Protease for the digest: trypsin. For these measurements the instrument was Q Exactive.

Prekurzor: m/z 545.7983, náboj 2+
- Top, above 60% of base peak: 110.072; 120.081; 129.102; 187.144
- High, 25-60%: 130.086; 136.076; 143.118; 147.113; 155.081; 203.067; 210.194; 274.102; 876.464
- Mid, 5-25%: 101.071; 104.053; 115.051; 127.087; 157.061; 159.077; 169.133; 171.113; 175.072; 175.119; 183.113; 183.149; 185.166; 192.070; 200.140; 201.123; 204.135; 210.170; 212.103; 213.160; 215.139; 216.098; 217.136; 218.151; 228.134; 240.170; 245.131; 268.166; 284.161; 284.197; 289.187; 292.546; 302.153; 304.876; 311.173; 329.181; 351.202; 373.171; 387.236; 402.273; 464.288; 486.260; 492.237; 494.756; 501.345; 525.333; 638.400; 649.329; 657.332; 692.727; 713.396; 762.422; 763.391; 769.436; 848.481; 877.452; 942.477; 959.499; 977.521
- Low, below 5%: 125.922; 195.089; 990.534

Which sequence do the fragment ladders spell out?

Converting the precursor at m/z 545.7983 (2+) to neutral mass gives 1089.582 Da.

y series, read from the C-terminus, starting from water plus a proton (19.018):
y1 147.113: +128.095 = K
y ion 486.260: +339.147 = an unassigned stretch
y ion 762.422: +276.162 = a gap that could be L/I + Y
y ion 977.521: +215.099 = a gap that could be N + T, or Q + S
From the final y ion to the full peptide (MH+): 113.07 = L/I

b ions read from the N-terminal end; the starting point is a proton (1.007):
b2 228.134: +227.127 = a gap that could be A + R, or L/I + N, or Q + V
b3 329.181: +101.047 = T
b4 492.237: +163.056 = Y

The complement of y 977.521 lies 114.06 from b 228.134: N
The complement of y 486.260 lies 113.10 from b 492.237: L/I

What the steps support is LNTYL[339.147]K; they leave the rest open. Leu and Ile weigh the same, so both are written L.

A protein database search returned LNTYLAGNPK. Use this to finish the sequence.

Gap 339.147 -> AGNP (339.154)
Calculated mass 1089.582 Da; observed 1089.582 Da.

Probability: 0.99
Labelled peaks: 129.102 y1-H2O; 130.086 y1-NH3; 136.076 imm. Y; 147.113 y1; 200.140 a2; 228.134 b2; 311.173 b3-H2O; 329.181 b3; 486.260 y5; 492.237 b4; 762.422 y7; 959.499 y9-H2O; 977.521 y9